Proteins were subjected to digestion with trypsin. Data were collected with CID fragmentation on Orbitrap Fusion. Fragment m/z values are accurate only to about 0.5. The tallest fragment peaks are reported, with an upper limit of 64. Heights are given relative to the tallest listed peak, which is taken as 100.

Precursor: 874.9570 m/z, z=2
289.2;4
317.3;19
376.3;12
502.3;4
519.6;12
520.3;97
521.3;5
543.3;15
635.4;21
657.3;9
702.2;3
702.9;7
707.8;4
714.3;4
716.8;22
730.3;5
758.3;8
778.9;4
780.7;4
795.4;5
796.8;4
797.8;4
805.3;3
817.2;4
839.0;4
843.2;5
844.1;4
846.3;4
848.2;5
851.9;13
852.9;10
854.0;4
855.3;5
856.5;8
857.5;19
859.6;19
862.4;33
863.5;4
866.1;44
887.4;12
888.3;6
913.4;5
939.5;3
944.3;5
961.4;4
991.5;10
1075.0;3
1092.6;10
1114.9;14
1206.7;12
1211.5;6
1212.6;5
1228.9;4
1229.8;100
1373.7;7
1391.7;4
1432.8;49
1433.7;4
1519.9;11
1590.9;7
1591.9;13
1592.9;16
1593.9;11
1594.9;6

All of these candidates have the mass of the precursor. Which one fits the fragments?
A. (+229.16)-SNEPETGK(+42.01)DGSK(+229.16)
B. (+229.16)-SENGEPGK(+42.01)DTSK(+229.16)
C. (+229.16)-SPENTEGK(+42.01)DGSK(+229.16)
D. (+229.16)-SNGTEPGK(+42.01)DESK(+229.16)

Option C: (+229.16)-SPENTEGK(+42.01)DGSK(+229.16).

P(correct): 0.99
Fragment matches: b9 (1229.8), y3 (520.3), y11 (1432.8), prec-H2O++ (866.1), y6 (862.4), y11++ (716.8), y4 (635.4), b1 (317.3), b3 (543.3), y9 (1206.7), b6 (887.4), y1 (376.3), y8 (1092.6), y7 (991.5), b4 (657.3), b5 (758.3), b11 (1373.7), b6 isotope (888.3), b9-H2O (1211.5), y3 isotope (521.3), a5 (730.3), b7 (944.3), y11 isotope (1433.7), a1 (289.2), y6 isotope (863.5), y3-H2O (502.3), y5 (805.3)